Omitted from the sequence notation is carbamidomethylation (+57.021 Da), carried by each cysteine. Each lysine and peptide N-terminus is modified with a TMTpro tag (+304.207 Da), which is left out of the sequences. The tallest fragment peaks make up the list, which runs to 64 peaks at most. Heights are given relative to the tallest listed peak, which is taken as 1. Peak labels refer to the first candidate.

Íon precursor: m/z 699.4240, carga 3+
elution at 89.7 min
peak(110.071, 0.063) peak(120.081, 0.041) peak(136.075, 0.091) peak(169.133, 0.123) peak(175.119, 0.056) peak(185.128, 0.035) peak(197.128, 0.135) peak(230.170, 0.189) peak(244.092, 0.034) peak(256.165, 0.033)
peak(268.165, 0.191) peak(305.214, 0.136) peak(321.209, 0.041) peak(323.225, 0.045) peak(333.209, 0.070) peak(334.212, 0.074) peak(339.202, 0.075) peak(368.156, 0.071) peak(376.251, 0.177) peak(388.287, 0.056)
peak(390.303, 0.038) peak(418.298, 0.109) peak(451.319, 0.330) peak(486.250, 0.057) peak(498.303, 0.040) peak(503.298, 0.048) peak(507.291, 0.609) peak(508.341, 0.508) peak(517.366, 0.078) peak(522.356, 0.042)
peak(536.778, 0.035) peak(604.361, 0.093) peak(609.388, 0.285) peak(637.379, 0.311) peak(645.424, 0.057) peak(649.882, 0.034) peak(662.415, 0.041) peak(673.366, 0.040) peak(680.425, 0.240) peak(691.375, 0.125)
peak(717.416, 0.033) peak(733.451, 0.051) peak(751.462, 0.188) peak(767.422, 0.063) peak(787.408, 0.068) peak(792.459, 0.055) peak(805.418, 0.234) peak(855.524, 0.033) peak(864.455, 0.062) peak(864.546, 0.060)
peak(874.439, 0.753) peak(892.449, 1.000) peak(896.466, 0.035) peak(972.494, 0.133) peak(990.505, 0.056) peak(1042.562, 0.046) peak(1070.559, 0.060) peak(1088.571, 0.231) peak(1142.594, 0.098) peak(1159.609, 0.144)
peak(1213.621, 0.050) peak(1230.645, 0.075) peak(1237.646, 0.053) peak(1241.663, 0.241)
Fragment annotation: 451.319: y1; 522.356: y2; 855.524: y5; 498.303: b3^2; 649.882: b6^2; 120.081: imm. F; 136.075: imm. Y; 305.214: intact tag
Candidate: KEEVFGYLAK (confidence 90%)
Formula: C80[13C]21H161N15[15N]6O25
Theoretical neutral mass: 2095.2499 Da
Mass error: +0.1 ppm
Matched intensity: 9%
Cleavages seen: 5 of 9
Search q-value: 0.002
From protein: Mediator of RNA polymerase II transcription subunit 12 (Med12, A2AGH6)
Location: 139-148
Observed mass: 2095.250 Da
Likely co-fragmented peptide: AMPSNSPVAALAATGK, 3+, precursor 698.73. Ions: 507.291: b2; 508.341: y2; 609.388: y3; 680.425: y4; 691.375: b4; 751.462: y5; 805.418: b5; 864.546: y6; 892.449: b6; 1088.571: b8; 1159.609: b9; 1230.645: b10

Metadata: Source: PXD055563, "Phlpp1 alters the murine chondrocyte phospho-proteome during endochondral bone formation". The sample was sourced from Mus musculus. Sample details: material: chondrocytes; extract: total protein (unenriched); fraction: 03. Enzyme: trypsin. Instrument of acquisition: Orbitrap Fusion Lumos.